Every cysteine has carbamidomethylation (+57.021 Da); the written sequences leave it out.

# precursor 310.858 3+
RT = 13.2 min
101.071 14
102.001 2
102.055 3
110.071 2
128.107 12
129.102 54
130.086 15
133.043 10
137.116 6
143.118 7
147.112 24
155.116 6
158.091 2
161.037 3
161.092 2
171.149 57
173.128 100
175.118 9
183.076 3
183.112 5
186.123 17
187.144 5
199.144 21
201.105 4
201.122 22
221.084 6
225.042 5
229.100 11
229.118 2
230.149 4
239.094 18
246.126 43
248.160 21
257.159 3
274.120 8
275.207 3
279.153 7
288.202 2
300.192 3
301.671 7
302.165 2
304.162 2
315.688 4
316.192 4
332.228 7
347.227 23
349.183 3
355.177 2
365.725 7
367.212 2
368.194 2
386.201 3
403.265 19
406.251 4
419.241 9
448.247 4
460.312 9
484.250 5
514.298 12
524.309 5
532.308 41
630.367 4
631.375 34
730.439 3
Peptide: TVVVEAGKK [0.99]
Modified residues: none
Monoisotopic mass: 929.5546 Da
Intensity explained: 61%
Bond coverage: 7 of 8
Protein match: TOX high mobility group box family member 4 (TOX4, O94842)
Protein positions: 200-208
Organism: Homo sapiens
Measured neutral mass: 929.552 Da
Ions assigned:
101.071 14 "none"
102.001 2 "none"
102.055 3 "E immonium"
110.071 2 "none"
128.107 12 "none"
129.102 54 "y1-18"
130.086 15 "y1-17"
133.043 10 "none"
137.116 6 "none"
143.118 7 "none"
147.112 24 "y1"
155.116 6 "none"
158.091 2 "none"
161.037 3 "none"
161.092 2 "none"
171.149 57 "internal-VV-28"
173.128 100 "a2"
175.118 9 "none"
183.076 3 "none"
183.112 5 "b2-18"
186.123 17 "internal-GK"
187.144 5 "none"
199.144 21 "internal-VV"
201.105 4 "none"
201.122 22 "b2"
221.084 6 "none"
225.042 5 "none"
229.100 11 "none"
229.118 2 "internal-VE"
230.149 4 "none"
239.094 18 "none"
246.126 43 "none"
248.160 21 "none"
257.159 3 "internal-AGK"
274.120 8 "none"
275.207 3 "y2"
279.153 7 "none"
288.202 2 "none"
300.192 3 "b3"
301.671 7 "none"
302.165 2 "none"
304.162 2 "none"
315.688 4 "none"
316.192 4 "y6^2"
332.228 7 "y3"
347.227 23 "none"
349.183 3 "none"
355.177 2 "none"
365.725 7 "y7^2"
367.212 2 "none"
368.194 2 "none"
386.201 3 "internal-EAGK"
403.265 19 "y4"
406.251 4 "y8-18^2"
419.241 9 "none"
448.247 4 "none"
460.312 9 "none"
484.250 5 "none"
514.298 12 "y5-18"
524.309 5 "none"
532.308 41 "y5"
630.367 4 "none"
631.375 34 "y6"
730.439 3 "y7"

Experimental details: This one is from Homo sapiens. Recorded for this sample: extract: whole proteome; method: triplex SILAC (light/medium/heavy), basic reversed-phase fractionation, Q Exactive; silac mix: light lenalidomide 1 uM, medium lenalidomide 10 uM, heavy DMSO; fraction: 10. Proteins were digested with trypsin. Fragmentation = HCD.